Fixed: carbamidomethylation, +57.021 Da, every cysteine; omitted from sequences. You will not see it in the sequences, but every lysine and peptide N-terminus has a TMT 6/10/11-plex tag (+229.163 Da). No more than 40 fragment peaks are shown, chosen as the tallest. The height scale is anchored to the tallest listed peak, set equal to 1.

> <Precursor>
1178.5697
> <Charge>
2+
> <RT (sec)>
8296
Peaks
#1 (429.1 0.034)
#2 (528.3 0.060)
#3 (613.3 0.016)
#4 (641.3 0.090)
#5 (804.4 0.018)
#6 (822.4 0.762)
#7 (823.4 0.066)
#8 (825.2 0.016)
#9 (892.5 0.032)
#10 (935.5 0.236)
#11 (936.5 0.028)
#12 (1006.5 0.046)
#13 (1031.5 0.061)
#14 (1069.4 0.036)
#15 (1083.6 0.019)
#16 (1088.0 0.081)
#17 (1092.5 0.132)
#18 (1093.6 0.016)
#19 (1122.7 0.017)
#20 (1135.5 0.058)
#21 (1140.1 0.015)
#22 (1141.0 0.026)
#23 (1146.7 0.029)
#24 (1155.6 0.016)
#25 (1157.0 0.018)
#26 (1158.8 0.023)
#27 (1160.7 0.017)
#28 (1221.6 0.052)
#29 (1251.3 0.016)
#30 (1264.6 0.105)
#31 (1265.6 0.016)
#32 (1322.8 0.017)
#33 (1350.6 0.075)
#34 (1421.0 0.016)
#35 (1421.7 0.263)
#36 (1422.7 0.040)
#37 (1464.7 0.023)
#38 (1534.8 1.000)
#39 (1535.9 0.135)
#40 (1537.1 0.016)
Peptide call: QEEFESIEEALPDTDVLY
Confidence: very likely
Competing matches: -
Mods: only the fixed ones
Monoisotopic mass: 2355.1209 Da
Precursor error: +1.7 ppm
Intensity explained: 82%
Protein's organism: Homo sapiens
Order not shown by the fragments: Q1-E5, S6-I7, P12-Y18
Identified fragments: {"1534.8": "b11", "822.4": "y7", "1421.7": "b10", "935.5": "y8", "1535.9": "b11 iso1", "1092.5": "b7", "1264.6": "y11", "1350.6": "b9", "823.4": "y7 iso1", "1135.5": "y10", "1221.6": "b8", "1006.5": "y9", "1422.7": "b10 iso1", "892.5": "b5", "936.5": "y8 iso1", "1464.7": "y13", "1265.6": "y11 iso1", "1093.6": "b7 iso1"}

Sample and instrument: Taxon: Homo sapiens. Sample conditions: fraction: 5. The enzyme used for digestion was trypsin. Precursors were fragmented using CID; instrument: Orbitrap Fusion Lumos. Expect fragment mass errors of up to 0.5 m/z.